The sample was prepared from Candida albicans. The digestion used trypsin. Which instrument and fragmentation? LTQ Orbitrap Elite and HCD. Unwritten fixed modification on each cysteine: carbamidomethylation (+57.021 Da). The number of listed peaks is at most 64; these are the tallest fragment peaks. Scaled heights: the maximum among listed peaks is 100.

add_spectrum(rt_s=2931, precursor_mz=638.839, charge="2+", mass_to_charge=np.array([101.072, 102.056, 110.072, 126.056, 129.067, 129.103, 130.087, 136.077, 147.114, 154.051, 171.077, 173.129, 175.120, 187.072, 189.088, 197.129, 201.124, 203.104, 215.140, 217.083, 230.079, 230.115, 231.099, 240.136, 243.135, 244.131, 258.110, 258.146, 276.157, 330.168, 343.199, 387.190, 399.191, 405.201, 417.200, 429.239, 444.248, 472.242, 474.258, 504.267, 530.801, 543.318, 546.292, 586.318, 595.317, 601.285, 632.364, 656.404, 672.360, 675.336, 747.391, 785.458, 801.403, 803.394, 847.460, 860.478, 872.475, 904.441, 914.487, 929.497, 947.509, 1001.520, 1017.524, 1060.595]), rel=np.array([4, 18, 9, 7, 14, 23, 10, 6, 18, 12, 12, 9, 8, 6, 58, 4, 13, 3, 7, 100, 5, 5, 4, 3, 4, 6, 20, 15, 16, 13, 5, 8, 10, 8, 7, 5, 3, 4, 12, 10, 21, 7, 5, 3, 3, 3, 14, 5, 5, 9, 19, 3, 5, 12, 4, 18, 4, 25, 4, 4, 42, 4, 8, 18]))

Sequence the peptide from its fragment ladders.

A neutral mass of 1275.663 Da follows from the precursor at m/z 638.839 with charge 2+.

y ladder, starting at 19.018 for water plus a proton, read from the C-terminus:
y1 147.114: +128.096 = K
y2 276.157: +129.043 = E
y3 405.201: +129.044 = E
y4 504.267: +99.066 = V
y5 632.364: +128.097 = K
y6 747.391: +115.027 = D
y7 860.478: +113.087 = L/I
y8 947.509: +87.031 = S
y9 1060.595: +113.086 = L/I
MH+ - last y ion: 216.08 = a mass that would fit D + T, or E + S

b ladder (N-terminus first), start = proton (1.007):
b2 217.083: +216.076 = a mass that would fit D + T, or E + S
b3 330.168: +113.085 = L/I
b4 417.200: +87.032 = S
b? 872.475: +455.275 = an unread stretch
b? 1001.520: +129.045 = E
Gap between the last b ion and the whole peptide (MH+, less water): 257.14 = a mass that would fit E + K, or R + T

Putting the steps together: <gap 216.076>LSLDKVEEK. This is not a full sequence. Read L as L or I.

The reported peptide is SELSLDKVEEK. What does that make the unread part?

216.076 Da is SE, whose residues add up to 216.075.
The whole peptide comes to 1275.656 Da, against 1275.663 measured.

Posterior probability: 0.99
Assignments: imm E (102.06), y1-H2O (129.10), y1-NH3 (130.09), y1 (147.11), LS-CO internal (173.13), a2 (189.09), LS internal (201.12), EL-CO internal (215.14), b2 (217.08), EL internal (243.14), DK internal (244.13), y2-H2O (258.15), y2 (276.16), b3 (330.17), DKV internal (343.20), y3-H2O (387.19), b4-H2O (399.19), y3 (405.20), b4 (417.20), LSLD internal (429.24), SLDK internal (444.25), DKVE internal (472.24), y8++ (474.26), y4 (504.27), y9++ (530.80), y10-H2O++ (586.32), y10++ (595.32), y5 (632.36), y6 (747.39), y7 (860.48), b8 (872.48), y8-H2O (929.50), y8 (947.51), b9 (1001.52), y9 (1060.60)